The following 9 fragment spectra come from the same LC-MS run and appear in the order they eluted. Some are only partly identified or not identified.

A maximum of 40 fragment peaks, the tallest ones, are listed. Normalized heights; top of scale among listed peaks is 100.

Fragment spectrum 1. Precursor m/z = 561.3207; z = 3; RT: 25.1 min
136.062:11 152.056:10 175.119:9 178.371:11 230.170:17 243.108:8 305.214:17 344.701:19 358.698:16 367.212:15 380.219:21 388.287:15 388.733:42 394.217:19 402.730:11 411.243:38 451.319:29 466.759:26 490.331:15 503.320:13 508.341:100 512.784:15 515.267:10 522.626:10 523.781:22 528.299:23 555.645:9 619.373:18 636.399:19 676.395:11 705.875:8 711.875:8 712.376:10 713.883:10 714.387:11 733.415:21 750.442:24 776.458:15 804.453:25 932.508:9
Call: [+304.2071]-IEWAQNQGK[+304.2071] (prob. 0.75); else something else (prob. 0.25)
Precursor neutral mass: 1680.940 Da
Assigned peaks:
451.319 → y1
508.341 → y2
636.399 → y3
750.442 → y4
733.415 → b3
804.453 → b4
932.508 → b5
490.331 → y2-H2O
619.373 → y3-NH3
367.212 → y4-NH3^2
466.759 → y6-NH3^2
776.458 → a4
555.645 → p-NH3^3
305.214 → whole tag

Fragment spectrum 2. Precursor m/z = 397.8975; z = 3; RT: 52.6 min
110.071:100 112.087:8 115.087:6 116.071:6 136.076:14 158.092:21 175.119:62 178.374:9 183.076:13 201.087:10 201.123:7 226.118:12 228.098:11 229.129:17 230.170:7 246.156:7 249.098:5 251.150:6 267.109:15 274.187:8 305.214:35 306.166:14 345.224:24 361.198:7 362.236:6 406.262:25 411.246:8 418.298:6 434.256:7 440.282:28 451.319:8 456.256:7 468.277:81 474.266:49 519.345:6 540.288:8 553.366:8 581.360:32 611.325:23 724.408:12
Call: [+304.2071]-YLHEVAR (prob. 0.99)
Precursor neutral mass: 1190.671 Da | Order not shown by the fragments: none
Assigned peaks:
175.119 → y1
246.156 → y2
345.224 → y3
474.266 → y4
611.325 → y5
306.166 → y5^2
724.408 → y6
468.277 → b1
581.360 → b2
158.092 → y1-NH3
229.129 → y2-NH3
456.256 → y4-H2O
440.282 → a1
553.366 → a2
249.098 → HE-H2O internal
251.150 → LH internal
267.109 → HE internal
110.071 → immonium H
112.087 → immonium R-NH3
136.076 → immonium Y
305.214 → whole tag

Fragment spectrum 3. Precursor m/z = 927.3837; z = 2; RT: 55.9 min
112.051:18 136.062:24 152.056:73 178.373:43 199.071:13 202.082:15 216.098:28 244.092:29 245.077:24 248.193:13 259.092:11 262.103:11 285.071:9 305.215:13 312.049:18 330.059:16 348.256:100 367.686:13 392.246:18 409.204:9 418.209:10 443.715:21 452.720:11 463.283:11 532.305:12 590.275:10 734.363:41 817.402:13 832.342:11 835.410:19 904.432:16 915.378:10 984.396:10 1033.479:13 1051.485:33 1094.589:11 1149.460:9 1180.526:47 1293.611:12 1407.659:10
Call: [+304.2071]-SAS[+79.9663]SDTSEELNSQD (prob. 0.70); else [+304.2071]-SASS[+79.9663]DTSEELNSQD (prob. 0.30)
The site of the modification is ambiguous.
Precursor neutral mass: 1852.753 Da
Assigned peaks (first sequence):
262.103 → y2
392.246 → b1
463.283 → b2
832.342 → b5
1149.460 → b8
244.092 → y2-H2O
245.077 → y2-NH3
532.305 → b3-H3PO4
734.363 → b5-H3PO4
835.410 → b6-H3PO4
915.378 → b6-H2O
1051.485 → b8-H3PO4
1180.526 → b9-H3PO4
1293.611 → b10-H3PO4
1407.659 → b11-H3PO4
305.215 → whole tag

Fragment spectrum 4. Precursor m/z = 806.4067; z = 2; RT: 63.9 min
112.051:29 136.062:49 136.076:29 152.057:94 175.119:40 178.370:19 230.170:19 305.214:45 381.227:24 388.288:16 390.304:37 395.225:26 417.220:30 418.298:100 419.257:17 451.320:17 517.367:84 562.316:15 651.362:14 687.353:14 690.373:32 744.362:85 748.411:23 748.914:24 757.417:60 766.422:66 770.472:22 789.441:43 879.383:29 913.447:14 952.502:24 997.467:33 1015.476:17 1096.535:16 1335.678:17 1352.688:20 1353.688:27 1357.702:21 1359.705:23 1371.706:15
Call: [+304.2071]-IVPSS[+79.9663]PTEQGGR (prob. 0.70); else [+304.2071]-IVPS[+79.9663]SPTEQGGR (prob. 0.10); else something else (prob. 0.20)
The site of the modification is ambiguous.
Precursor neutral mass: 1610.799 Da
Assigned peaks (first sequence):
175.119 → y1
417.220 → y4
744.362 → y7
418.298 → b1
517.367 → b2
997.467 → y10-H3PO4
1096.535 → y11-H3PO4
770.472 → b5-H3PO4
390.304 → a1
757.417 → p-H3PO4^2
305.214 → whole tag

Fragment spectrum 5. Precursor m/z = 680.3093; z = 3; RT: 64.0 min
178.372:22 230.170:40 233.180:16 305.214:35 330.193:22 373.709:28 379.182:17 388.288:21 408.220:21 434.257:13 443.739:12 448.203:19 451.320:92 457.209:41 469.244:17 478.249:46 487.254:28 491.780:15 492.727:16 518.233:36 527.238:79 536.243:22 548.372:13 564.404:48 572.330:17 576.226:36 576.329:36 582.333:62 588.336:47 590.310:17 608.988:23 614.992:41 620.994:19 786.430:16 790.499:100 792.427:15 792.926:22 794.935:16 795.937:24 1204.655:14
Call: [+304.2071]-ERS[+79.9663]SS[+79.9663]AS[+79.9663]PELK[+304.2071] (prob. 0.95)
Precursor neutral mass: 2037.906 Da | Order not shown by the fragments: R2-S3, S4-S7, P8-E9
Assigned peaks:
451.320 → y1
564.404 → y2
790.499 → y4
434.257 → b1
379.182 → b3^2
330.193 → b3-H3PO4^2
373.709 → b4-H3PO4^2
457.209 → b5-H3PO4^2
492.727 → b6-H3PO4^2
576.226 → b7-H3PO4^2
305.214 → whole tag

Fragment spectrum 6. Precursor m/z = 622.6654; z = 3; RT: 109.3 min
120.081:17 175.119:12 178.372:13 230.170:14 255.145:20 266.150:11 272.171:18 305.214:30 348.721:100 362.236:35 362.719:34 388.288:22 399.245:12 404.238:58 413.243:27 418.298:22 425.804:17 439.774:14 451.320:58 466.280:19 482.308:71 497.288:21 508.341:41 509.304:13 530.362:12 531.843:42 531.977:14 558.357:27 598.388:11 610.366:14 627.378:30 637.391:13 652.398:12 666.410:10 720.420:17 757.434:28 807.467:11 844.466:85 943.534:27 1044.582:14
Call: [+304.2071]-GPVS[+79.9663]PTVSFQPLPR (prob. 0.99)
Precursor neutral mass: 1864.974 Da | Order not shown by the fragments: P2-V3, S4-P5, P11-L12
Assigned peaks:
175.119 → y1
272.171 → y2
482.308 → y4
610.366 → y5
757.434 → y6
844.466 → y7
943.534 → y8
1044.582 → y9
362.236 → b1
558.357 → b3
255.145 → y2-NH3
627.378 → b4-H3PO4
530.362 → a3
120.081 → immonium F
305.214 → whole tag

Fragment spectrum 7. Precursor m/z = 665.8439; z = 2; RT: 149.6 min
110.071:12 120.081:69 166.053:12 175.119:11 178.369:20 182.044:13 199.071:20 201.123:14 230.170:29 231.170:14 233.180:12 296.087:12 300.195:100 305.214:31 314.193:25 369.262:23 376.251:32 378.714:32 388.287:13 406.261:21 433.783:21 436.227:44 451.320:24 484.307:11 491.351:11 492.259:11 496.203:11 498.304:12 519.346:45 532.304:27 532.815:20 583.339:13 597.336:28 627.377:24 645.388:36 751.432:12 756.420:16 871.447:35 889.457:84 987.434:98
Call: [+304.2071]-ASS[+79.9663]LEDLVL (prob. 0.85); else [+304.2071]-AS[+79.9663]SLEDLVL (prob. 0.15)
The site of the modification is ambiguous.
Precursor neutral mass: 1329.673 Da | Order not shown by the fragments: S2-D6, V8-L9
Assigned peaks (first sequence):
231.170 → y2
376.251 → b1
987.434 → b6
532.304 → b3-H3PO4
645.388 → b4-H3PO4
889.457 → b6-H3PO4
305.214 → whole tag

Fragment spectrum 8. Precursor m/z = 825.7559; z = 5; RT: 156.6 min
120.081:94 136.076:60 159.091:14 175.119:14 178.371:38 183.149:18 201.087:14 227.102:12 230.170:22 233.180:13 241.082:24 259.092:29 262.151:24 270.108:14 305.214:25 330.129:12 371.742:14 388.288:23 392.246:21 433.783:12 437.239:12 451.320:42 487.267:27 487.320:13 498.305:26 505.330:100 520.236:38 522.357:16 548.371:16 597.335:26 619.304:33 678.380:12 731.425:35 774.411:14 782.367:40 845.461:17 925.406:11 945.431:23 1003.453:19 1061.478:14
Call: [+304.2071]-SLPENQEEAEEVFDPPIELS[+79.9663]S[+79.9663]DEEYYVEESR with an M+2 precursor (prob. 0.85); else something else (prob. 0.15)
Precursor neutral mass: 4123.743 Da (M+2 peak) | Order not shown by the fragments: P3-E4, Q6-E24
Assigned peaks:
175.119 → y1
262.151 → y2
520.236 → y4
619.304 → y5
782.367 → y6
945.431 → y7
392.246 → b1
505.330 → b2
731.425 → b4
845.461 → b5
487.320 → b2-H2O
201.087 → EA internal
227.102 → PE internal
241.082 → EE-H2O internal
259.092 → EE internal
330.129 → EEA internal
437.239 → PPIE internal
120.081 → immonium F
136.076 → immonium Y
305.214 → whole tag

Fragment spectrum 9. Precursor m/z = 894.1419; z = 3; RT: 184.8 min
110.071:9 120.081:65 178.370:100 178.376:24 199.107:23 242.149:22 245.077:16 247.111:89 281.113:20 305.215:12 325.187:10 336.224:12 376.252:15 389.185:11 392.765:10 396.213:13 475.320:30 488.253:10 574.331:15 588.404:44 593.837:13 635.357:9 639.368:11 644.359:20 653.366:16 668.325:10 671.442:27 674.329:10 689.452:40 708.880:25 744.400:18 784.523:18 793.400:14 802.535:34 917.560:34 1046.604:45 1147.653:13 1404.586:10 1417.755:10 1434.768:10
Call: [+304.2071]-AVLTIDETGTEAAAVTVLQM[+15.9949]VPM (prob. 0.90)
Precursor neutral mass: 2679.404 Da | Order not shown by the fragments: G9-E11, A12-V21, P22-M23
Assigned peaks:
247.111 → y2
376.252 → b1
475.320 → b2
588.404 → b3
689.452 → b4
802.535 → b5
917.560 → b6
1046.604 → b7
1147.653 → b8
1434.768 → b11
671.442 → b4-H2O
784.523 → b5-H2O
242.149 → LQ internal
245.077 → DE internal
389.185 → LQM[+15.9949] internal
488.253 → VLQM[+15.9949] internal
305.215 → whole tag

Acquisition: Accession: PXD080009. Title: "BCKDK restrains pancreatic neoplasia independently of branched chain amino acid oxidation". The sample was sourced from Mus musculus. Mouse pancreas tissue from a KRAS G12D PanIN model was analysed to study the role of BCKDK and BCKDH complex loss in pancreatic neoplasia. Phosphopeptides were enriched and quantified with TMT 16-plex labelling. The sample: material: pancreas tissue; extract: phosphopeptide enrichment (Fe-NTA). Proteolytic enzyme: trypsin. Acquisition: HCD on Orbitrap Fusion Lumos.